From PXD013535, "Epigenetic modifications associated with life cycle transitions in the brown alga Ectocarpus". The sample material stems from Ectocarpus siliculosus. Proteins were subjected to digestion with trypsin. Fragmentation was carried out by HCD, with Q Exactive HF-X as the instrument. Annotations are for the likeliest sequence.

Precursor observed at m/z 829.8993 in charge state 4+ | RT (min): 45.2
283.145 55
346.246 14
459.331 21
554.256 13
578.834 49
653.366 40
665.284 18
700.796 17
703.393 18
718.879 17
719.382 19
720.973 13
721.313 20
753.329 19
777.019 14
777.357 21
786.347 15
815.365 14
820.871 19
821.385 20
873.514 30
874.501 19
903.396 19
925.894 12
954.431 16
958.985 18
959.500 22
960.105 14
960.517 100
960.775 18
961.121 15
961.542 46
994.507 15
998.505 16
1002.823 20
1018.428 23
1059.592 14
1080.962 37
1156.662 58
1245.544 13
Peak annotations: y3 (346.246); y4 (459.331); y6 (703.393); y8 (873.514); y9 (960.517); y10 (1059.592); y11 (1156.662); y11(2+) (578.834); y18(2+) (958.985); y19(2+) (994.507); y27(3+) (1002.823); b10(2+) (665.284); b11(2+) (700.796); b18(2+) (1080.962); b18(3+) (720.973); b19(3+) (753.329); b20(3+) (786.347); b21(3+) (815.365); a2 (283.145); b18(3+) iso1 (721.313)
Putative peptide: FYK[Methyl]DESTFC[Carbamidomethyl]HASGTKEEEPVSGLEDIKAK
Estimated probability: 90%
Next best: none
Mods: methylation on K3 and carbamidomethylation on C9 | Formula: C145H222N36O51S | Explained intensity: 59% | Bonds covered: 10 of 28 | Protein: Uncharacterized protein (Esi_0134_0019, D7FJI2) | Location: 36-64 | Precursor neutral mass: 3315.568 Da